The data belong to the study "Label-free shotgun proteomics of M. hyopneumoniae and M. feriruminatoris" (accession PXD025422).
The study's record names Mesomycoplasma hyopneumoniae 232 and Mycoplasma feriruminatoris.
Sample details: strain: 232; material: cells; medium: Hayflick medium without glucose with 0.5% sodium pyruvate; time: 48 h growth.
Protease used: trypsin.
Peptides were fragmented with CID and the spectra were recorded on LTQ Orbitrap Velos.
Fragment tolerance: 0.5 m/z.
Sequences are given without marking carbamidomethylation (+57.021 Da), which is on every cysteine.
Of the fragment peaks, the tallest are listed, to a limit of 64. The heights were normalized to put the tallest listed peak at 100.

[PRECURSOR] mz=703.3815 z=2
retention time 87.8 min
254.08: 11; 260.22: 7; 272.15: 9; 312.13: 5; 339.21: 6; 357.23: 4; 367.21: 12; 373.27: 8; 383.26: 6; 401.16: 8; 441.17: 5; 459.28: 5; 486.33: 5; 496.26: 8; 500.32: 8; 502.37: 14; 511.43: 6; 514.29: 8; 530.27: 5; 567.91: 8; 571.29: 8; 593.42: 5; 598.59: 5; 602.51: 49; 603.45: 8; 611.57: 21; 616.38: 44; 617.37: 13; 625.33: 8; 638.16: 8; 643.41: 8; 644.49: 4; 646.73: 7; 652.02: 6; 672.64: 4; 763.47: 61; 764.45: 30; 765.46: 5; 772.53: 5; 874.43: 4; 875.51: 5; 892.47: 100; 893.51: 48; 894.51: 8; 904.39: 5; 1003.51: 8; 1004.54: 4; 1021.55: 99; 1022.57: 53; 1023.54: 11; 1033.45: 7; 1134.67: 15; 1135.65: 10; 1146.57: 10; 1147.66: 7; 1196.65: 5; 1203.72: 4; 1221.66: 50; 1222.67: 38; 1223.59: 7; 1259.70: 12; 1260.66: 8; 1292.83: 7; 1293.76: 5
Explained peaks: y2 = 260.22 | y3 = 373.27 | y4 = 502.37 | y5 = 616.38 | y6 = 763.47 | y7 = 892.47 | y8 = 1021.55 | y8(2+) = 511.43 | y9 = 1134.67 | y9(2+) = 567.91 | y10 = 1221.66 | y10(2+) = 611.57 | y11 = 1292.83 | b3 = 272.15 | b5 = 514.29 | b6 = 643.41 | b8 = 904.39 | b9 = 1033.45 | b10 = 1146.57 | b11 = 1259.70 | y7-H2O = 874.43 | y7-NH3 = 875.51 | y8-H2O = 1003.51 | y10-H2O = 1203.72 | y10-H2O(2+) = 602.51 | b3-H2O = 254.08 | b4-H2O = 367.21 | b5-H2O = 496.26 | b6-H2O = 625.33 | b7-H2O = 772.53 | a4 = 357.23 | a5 = 486.33 | y5 13C = 617.37 | b6 13C = 644.49 | y6 13C = 764.45 | y7 13C = 893.51 | y8 13C = 1022.57 | y9 13C = 1135.65 | b10 13C = 1147.66 | y10 13C = 1222.67 | b11 13C = 1260.66 | y11 13C = 1293.76
Candidate peptides: {"IASLEEFNEIIK": "99%"}
Mods: none | Precursor error: -1.1 ppm | Backbone bonds with an ion: 11 of 11 | Species: Mesomycoplasma hyopneumoniae | Neutral mass: 1404.748 Da | Stretches of unproven order: none